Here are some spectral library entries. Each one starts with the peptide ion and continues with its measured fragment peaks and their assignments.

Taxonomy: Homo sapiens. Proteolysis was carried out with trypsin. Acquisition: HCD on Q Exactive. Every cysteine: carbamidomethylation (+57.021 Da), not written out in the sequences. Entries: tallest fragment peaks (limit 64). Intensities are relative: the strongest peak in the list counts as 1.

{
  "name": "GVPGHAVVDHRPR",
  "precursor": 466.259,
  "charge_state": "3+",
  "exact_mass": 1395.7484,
  "mass": [101.072,110.072,112.088,120.081,127.087,129.066,129.103,130.087,136.076,141.103,143.118,147.113,149.023,155.082,157.097,167.093,171.113,175.119,181.110,183.113,195.088,197.129,209.104,215.140,240.135,266.124,272.172,274.657,277.142,278.154,283.170,292.141,294.120,294.168,308.172,335.183,349.193,361.027,362.869,363.025,363.177,365.192,386.243,409.233,431.235,439.752,462.248,475.272,505.300,522.271,523.317,543.801,548.307,563.303,565.333,572.312,579.288,611.828,620.836,663.330,676.343,733.394,804.431,861.477],
  "ab": [0.057,0.561,0.045,0.058,0.048,0.038,0.655,0.075,0.048,0.028,0.031,0.107,0.052,0.048,0.035,0.046,0.032,0.091,0.030,0.036,0.125,0.074,0.115,0.041,0.034,0.074,0.150,0.127,0.043,0.029,1.000,0.095,0.048,0.044,0.036,0.030,0.036,0.036,0.042,0.065,0.126,0.044,0.063,0.059,0.028,0.060,0.068,0.126,0.038,0.056,0.030,0.041,0.077,0.043,0.172,0.088,0.036,0.030,0.053,0.030,0.067,0.042,0.043,0.030],
  "label": ["","immonium H","immonium R-NH3","","internal PG-CO","","a2+","","","","internal AV-CO","","","internal PG","b2+","internal GH-CO","internal AV","y1+","internal HA-CO","","internal GH","internal VP","internal HA","","","internal GHA","y2+","y4-NH3++","","","y4++","internal PGH","","internal HR","internal HAV","","","","","","internal PGHA","internal GHAV","","","y7-NH3++","y7++","internal PGHAV","y8++","","","","y9++","y4-NH3+","b11++","y4+","y10++","","b12++","y11++","y5-NH3+","","","","y7-NH3+"]
}
Confidence in the match: 99%

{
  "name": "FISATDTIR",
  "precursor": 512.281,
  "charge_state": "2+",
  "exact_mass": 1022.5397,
  "mass": [72.082,74.061,84.045,84.082,86.097,87.056,88.040,101.072,102.056,104.054,110.072,113.071,120.081,129.066,129.103,130.065,130.087,131.082,133.061,136.076,147.078,147.114,155.082,158.093,159.059,159.077,159.093,169.135,172.108,173.056,175.072,175.120,186.088,187.088,187.144,190.082,197.128,201.124,215.140,217.083,230.077,233.166,245.111,258.146,261.160,271.177,283.140,288.203,290.133,291.132,318.129,320.124,343.164,363.188,368.230,389.252,396.225,476.274,504.278,605.328,676.365,705.336,719.370,763.397],
  "ab": [0.176,0.077,0.100,0.203,1.000,0.067,0.042,0.100,0.058,0.289,0.087,0.113,0.961,0.036,0.183,0.046,0.104,0.043,0.321,0.826,0.046,0.125,0.054,0.044,0.045,0.075,0.116,0.032,0.074,0.229,0.036,0.175,0.041,0.055,0.051,0.136,0.037,0.063,0.053,0.050,0.051,0.490,0.057,0.046,0.031,0.036,0.352,0.030,0.123,0.061,0.030,0.036,0.042,0.077,0.036,0.141,0.039,0.035,0.034,0.065,0.044,0.030,0.038,0.412],
  "label": ["","immonium T","","","immonium L/I","","immonium D","","","","","","immonium F","","","","","","","","","","","y1-NH3+","","","","","","","","y1+","","","","","","","","","","a2+","","","b2+","y2-NH3+","","y2+","","","internal TDT","","","","","y3+","","","y4+","y5+","y6+","","","y7+"]
}
Confidence in the match: 99%

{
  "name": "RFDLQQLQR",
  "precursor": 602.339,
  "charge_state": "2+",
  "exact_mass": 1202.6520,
  "mass": [84.045,84.082,84.364,86.097,92.500,97.064,101.072,102.056,110.072,112.088,115.087,116.071,120.081,129.067,129.103,130.086,136.076,147.113,158.093,174.452,175.120,175.207,201.124,226.119,259.156,273.156,298.176,354.268,399.236,419.204,532.286,549.320,593.818,660.339,667.415,678.039,760.409,769.877,785.456,788.401,789.414,873.489,901.477],
  "ab": [0.317,0.288,0.090,1.000,0.094,0.193,0.402,0.112,0.268,0.293,0.120,0.106,0.402,0.113,0.356,0.126,0.241,0.141,0.132,0.097,0.746,0.104,0.109,0.124,0.153,0.097,0.105,0.105,0.109,0.415,0.152,0.111,0.377,0.105,0.117,0.095,0.129,0.094,0.289,0.174,0.094,0.160,0.243],
  "label": ["immonium Q-NH3","","","immonium L/I","","","immonium Q","","","immonium R-NH3","","","immonium F","","","","","","y1-NH3+","","y1+","","","","","","","","y3-NH3+","b3+","b4+","","prec-NH3++","b5+","","","a6+","","y6+","b6+","","a7+","b7+"]
}
Confidence in the match: 99%

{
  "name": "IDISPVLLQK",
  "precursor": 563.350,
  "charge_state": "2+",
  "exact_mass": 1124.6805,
  "mass": [79.506,84.045,84.081,86.097,87.056,97.064,102.056,104.053,110.072,120.081,124.113,129.103,130.087,136.076,147.113,159.113,169.099,169.134,175.119,185.165,197.129,201.123,215.138,217.136,229.118,258.145,275.171,284.162,310.212,316.151,388.260,397.245,501.340,511.335,576.018,697.461,739.480,743.813,785.491,1106.447,1132.380],
  "ab": [0.028,0.088,0.083,1.000,0.035,0.053,0.055,0.040,0.144,0.157,0.030,0.197,0.036,0.088,0.082,0.042,0.030,0.080,0.052,0.039,0.064,0.112,0.036,0.038,0.105,0.036,0.038,0.060,0.100,0.031,0.036,0.067,0.040,0.028,0.034,0.048,0.066,0.030,0.031,0.031,0.033],
  "label": ["","immonium Q-NH3","immonium K-NH3","immonium L/I","","","","","","","","y1-H2O+","y1-NH3+","","y1+","","","internal PV-CO","","","internal PV","a2+","","","b2+","y2-NH3+","y2+","internal SPV","internal PVL","internal DIS","y3+","internal ISPV","y4+","","","y6+","","","","",""]
}
Confidence in the match: 99%

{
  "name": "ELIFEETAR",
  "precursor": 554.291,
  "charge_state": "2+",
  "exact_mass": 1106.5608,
  "mass": [84.045,84.082,86.097,101.072,102.056,110.072,112.088,115.087,116.071,120.081,129.066,129.103,130.066,136.076,141.066,147.113,155.082,157.134,158.093,159.093,170.118,171.077,173.092,175.120,183.149,185.164,197.129,199.181,207.114,213.088,215.140,225.123,227.175,229.131,233.165,243.134,246.157,249.124,259.093,261.161,277.119,303.178,310.214,312.166,323.170,330.177,338.206,342.132,347.205,396.301,406.163,458.238,459.220,476.248,586.331,587.279,605.290,647.360,717.330,734.345,735.336,752.358,821.399,865.444],
  "ab": [0.076,0.034,1.000,0.023,0.092,0.047,0.032,0.018,0.019,0.409,0.028,0.051,0.021,0.032,0.020,0.018,0.030,0.015,0.055,0.029,0.024,0.017,0.020,0.238,0.016,0.016,0.157,0.042,0.017,0.024,0.670,0.065,0.015,0.058,0.091,0.263,0.054,0.073,0.028,0.039,0.102,0.019,0.027,0.016,0.015,0.039,0.016,0.028,0.130,0.016,0.041,0.024,0.019,0.220,0.018,0.050,0.285,0.018,0.017,0.017,0.026,0.558,0.016,0.188],
  "label": ["immonium E-H2O","","immonium L/I","","a1+","","immonium R-NH3","","","immonium F","","","","","","","internal TA-H2O","","y1-NH3+","","","","internal TA","y1+","","","","internal LI-CO","","","a2+","b2-H2O+","internal LI","y2-NH3+","internal IF-CO","b2+","y2+","internal FE-CO","internal EE","internal IF","internal FE","","","","","y3-NH3+","b3-H2O+","","y3+","","internal FEE","y4-H2O+","y4-NH3+","y4+","","y5-H2O+","y5+","","","y6-H2O+","y6-NH3+","y6+","","y7+"]
}
Confidence in the match: 99%